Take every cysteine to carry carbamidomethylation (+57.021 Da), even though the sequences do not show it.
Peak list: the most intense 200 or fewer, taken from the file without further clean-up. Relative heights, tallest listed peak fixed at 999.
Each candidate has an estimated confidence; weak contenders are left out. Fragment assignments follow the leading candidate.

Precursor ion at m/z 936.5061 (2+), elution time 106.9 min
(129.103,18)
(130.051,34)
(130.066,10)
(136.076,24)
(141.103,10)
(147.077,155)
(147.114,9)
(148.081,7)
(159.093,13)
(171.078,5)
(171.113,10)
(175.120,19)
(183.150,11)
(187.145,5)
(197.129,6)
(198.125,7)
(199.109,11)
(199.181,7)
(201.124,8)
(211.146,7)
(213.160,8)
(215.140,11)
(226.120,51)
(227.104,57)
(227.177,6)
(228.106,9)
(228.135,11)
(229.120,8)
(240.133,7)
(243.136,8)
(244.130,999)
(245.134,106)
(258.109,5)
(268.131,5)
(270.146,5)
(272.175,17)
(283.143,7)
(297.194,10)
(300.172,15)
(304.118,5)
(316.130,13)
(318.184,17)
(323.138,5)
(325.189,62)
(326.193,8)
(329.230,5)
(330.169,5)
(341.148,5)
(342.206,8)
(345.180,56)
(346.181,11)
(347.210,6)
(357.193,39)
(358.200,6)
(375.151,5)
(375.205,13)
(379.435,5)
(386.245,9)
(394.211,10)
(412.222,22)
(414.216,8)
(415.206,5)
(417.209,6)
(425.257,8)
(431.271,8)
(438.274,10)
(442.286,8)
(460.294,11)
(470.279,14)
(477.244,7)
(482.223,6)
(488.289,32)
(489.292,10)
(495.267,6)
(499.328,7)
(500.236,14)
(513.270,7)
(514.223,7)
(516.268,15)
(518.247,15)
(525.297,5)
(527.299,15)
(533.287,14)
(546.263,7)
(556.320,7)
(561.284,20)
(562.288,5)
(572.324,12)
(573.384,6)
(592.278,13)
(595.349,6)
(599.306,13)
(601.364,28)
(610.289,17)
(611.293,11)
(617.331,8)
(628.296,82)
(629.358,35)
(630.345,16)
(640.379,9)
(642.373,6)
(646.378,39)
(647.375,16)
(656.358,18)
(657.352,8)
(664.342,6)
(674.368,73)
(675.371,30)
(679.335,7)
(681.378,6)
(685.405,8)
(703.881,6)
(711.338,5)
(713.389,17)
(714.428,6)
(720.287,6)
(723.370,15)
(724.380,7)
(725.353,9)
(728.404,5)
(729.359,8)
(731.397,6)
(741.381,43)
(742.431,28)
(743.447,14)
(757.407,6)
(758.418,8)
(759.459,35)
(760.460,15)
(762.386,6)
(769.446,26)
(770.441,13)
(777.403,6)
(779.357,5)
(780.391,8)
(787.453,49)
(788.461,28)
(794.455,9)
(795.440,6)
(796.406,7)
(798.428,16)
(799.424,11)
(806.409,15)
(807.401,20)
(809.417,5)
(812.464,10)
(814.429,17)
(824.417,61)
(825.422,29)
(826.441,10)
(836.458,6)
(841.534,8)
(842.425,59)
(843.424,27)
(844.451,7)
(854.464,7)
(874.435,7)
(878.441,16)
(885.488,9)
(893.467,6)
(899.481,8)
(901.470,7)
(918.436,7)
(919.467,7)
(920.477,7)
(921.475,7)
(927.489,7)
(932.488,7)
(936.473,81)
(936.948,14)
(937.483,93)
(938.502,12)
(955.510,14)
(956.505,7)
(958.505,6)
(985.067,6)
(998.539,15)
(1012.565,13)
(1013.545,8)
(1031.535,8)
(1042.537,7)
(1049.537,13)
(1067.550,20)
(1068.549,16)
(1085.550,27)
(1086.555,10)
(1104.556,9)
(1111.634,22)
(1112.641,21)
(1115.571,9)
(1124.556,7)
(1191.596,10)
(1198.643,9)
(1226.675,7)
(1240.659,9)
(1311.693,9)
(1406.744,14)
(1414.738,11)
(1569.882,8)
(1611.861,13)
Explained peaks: 147.077 [y1 +Q]; 244.130 [y2 +P]; 345.180 [y3 +T]; 1085.550 [y10]; 300.172 [b2 +IW]; 357.193 [b3 +G]; 470.279 [b4 +L]; 527.299 [b5 +G]; 674.368 [b6 +F]; 787.453 [b7 +L]; 1012.565 [b9 +PQ]; 1111.634 [b10 +V]; 1414.738 [b13 +STD]; 130.051 [y1-NH3]; 226.120 [y2-H2O]; 227.104 [y2-NH3]; 842.425 [y8-H2O]; 1067.550 [y10-H2O]; 656.358 [b6-H2O]; 769.446 [b7-H2O]; 1611.861 [b15-NH3]; 272.175 [a2]; 442.286 [a4]; 646.378 [a6]; 759.459 [a7]; 927.489 [precursor-H2O 2+]; 171.113 [int. GL]; 183.150 [int. LP-CO]; 187.145 [int. LT-CO]; 197.129 [int. LT-H2O]; 199.109 [int. TP]; 201.124 [int. DL-CO]; 211.146 [int. LP]; 215.140 [int. LT]; 228.135 [int. QV]; 229.120 [int. DL]; 304.118 [int. STD]; 318.184 [int. LGF]; 325.189 [int. PQV]; 330.169 [int. TDL]; 375.205 [int. GLGF]; 412.222 [int. PQVS]; 414.216 [int. WGLG]; 438.274 [int. LPQV]; 513.270 [int. PQVST]; 628.296 [int. PQVSTD]; 159.093 [W immonium]; 148.081 [y1 isotope]; 228.106 [y2-NH3 isotope]; 245.134 [y2 isotope]; 326.193 [int. PQV isotope]; 346.181 [y3 isotope]; 358.200 [b3 isotope]; 675.371 [b6 isotope]; 760.460 [a7 isotope]; 788.461 [b7 isotope]; 843.424 [y8-H2O isotope]; 1068.549 [y10-H2O isotope]; 1086.555 [y10 isotope]; 1112.641 [b10 isotope]
Proposed sequence: IWGLGFLPQVSTDLTPQ (99%)
Modifications: none | Calculated mass: 1870.9829 Da | Mass error: +7.9 ppm | Explained intensity: 61% | Cleavages seen: 12 of 16 | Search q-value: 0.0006 | Measured neutral mass: 1870.998 Da | Peptide ends: one end was not made by the enzyme | Order taken from the database: I1-W2, P8-Q9, S11-D13

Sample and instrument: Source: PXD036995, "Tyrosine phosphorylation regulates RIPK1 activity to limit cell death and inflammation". Biological source: Homo sapiens. Conditions of this sample: strain: HEK293T; material: cells; genotype: overexpression of Flag-tagged human RIPK1; treatment: anti-Flag pull-down of Flag-RIPK1; extract: anti-Flag immunoprecipitate, in-gel tryptic digest. Peptides were produced with trypsin as the protease. Measured on Orbitrap Fusion (HCD).